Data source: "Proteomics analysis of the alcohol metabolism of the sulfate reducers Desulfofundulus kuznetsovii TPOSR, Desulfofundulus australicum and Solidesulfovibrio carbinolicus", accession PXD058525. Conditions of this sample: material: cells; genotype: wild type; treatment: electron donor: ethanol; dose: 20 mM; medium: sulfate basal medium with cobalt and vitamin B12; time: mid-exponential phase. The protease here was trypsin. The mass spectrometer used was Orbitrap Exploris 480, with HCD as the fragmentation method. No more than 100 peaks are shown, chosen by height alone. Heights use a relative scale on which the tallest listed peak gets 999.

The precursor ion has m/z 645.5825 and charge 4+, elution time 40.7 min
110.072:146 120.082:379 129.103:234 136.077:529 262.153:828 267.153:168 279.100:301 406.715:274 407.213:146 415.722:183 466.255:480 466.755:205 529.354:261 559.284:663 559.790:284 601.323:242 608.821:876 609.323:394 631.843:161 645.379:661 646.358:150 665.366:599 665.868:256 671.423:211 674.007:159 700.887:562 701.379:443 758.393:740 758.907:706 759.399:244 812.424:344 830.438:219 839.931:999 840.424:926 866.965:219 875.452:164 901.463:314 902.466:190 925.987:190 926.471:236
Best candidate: KTEELQTAYDALVADLRGEVDSR (good)
Elemental formula: C109H179N31O41
Intensity explained: 65%
Cleavages seen: 11 of 22
Measured neutral mass: 2578.301 Da
Stretches of unproven order: K1-L5, A14-D15, L16-D21, S22-R23
Peaks accounted for:
262.15,y2 +SR
466.26,y8(2+)
559.28,y10(2+) +AD
608.82,y11(2+) +V
665.37,y12(2+) +L
700.89,y13(2+) +A
758.39,y14(2+) +D
839.93,y15(2+) +Y
875.45,y16(2+) +A
925.99,y17(2+) +T
601.32,b5
830.44,b7 +QT
415.72,b7(2+)
901.46,b8 +A
812.42,b7-18
406.72,b7-18(2+)
279.10,internal YD
136.08,immonium Y
407.21,b7-18(2+) 13C
466.76,y8(2+) 13C
559.79,y10(2+) 13C
609.32,y11(2+) 13C
665.87,y12(2+) 13C
902.47,b8 13C